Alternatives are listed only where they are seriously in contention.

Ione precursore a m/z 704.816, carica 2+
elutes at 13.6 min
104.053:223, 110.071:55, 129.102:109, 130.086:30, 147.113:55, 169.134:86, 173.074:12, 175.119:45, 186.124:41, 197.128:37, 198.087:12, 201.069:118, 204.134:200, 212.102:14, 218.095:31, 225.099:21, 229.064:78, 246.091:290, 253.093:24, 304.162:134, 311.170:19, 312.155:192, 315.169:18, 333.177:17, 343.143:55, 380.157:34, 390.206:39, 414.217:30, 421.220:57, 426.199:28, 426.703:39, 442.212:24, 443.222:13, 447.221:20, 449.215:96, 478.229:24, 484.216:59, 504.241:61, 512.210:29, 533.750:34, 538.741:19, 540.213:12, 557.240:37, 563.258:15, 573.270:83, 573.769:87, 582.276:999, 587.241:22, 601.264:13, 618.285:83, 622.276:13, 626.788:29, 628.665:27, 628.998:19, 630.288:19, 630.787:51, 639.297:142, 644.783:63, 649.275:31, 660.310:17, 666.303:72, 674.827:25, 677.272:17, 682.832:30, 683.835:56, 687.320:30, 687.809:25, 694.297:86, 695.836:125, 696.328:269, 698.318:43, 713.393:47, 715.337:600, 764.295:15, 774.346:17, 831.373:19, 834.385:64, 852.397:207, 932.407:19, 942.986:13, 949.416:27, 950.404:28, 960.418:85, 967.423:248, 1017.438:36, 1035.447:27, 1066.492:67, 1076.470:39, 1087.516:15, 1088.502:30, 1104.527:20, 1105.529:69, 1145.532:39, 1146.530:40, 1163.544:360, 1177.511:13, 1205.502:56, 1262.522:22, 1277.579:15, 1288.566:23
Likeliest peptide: MNPVDHPNGGGEGK (near certain, 99%)
Explained intensity: 75%; Bond coverage: 12 of 13; Protein: Large ribosomal subunit protein uL2 (rplB, B2UMT7); Position in protein: 225-238; Measured neutral mass: 1407.617 Da
Fragment annotation: y12++ at 582.276 | y8 at 715.337 | y12 at 1163.544 | b2 at 246.091 | y10 at 967.423 | immonium M at 104.053 | y9 at 852.397 | y2 at 204.134 | int(PVD) at 312.155 | y13++ at 639.297 | y1-H2O at 129.102 | int(PVDH) at 449.215 | y12-H2O++ 13C at 573.769 | int(PV-CO) at 169.134 | b6 at 694.297 | y12-H2O++ at 573.270 | y7 at 618.285 | b2-NH3 at 229.064 | a6 at 666.303 | y11 at 1066.492 | y9-H2O at 834.385 | y6 at 504.241 | y10++ at 484.216 | b12 at 1205.502 | immonium H at 110.071 | y1 at 147.113 | b3 at 343.143 | y13-NH3++ at 630.787 | y2-H2O at 186.124 | y12-H2O 13C at 1146.530 | y12-H2O at 1145.532 | y9++ at 426.703 | b5 at 557.240 | int(PV) at 197.128 | y11++ at 533.750 | a2 at 218.095 | a4 at 414.217 | y1-NH3 at 130.086 | int(PNGGGE) at 512.210 | y10-NH3 at 950.404 | int(NPVD) at 426.199 | y10-H2O at 949.416 | b4 at 442.212 | int(DH) at 253.093 | b13 at 1262.522 | int(DH-CO) at 225.099 | y5 at 447.221 | int(NPV) at 311.170 | y13-H2O++ at 630.288 | y3-H2O at 315.169 | b6-NH3 at 677.272 | int(PVDHPN) at 660.310 | y3 at 333.177 | y13 at 1277.579 | int(NP) at 212.102 | a12 at 1177.511 | b5-NH3 at 540.213

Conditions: Species: Akkermansia muciniphila ATCC BAA-835. Protein digestion was performed with trypsin. Acquisition: HCD on Orbitrap Exploris 480.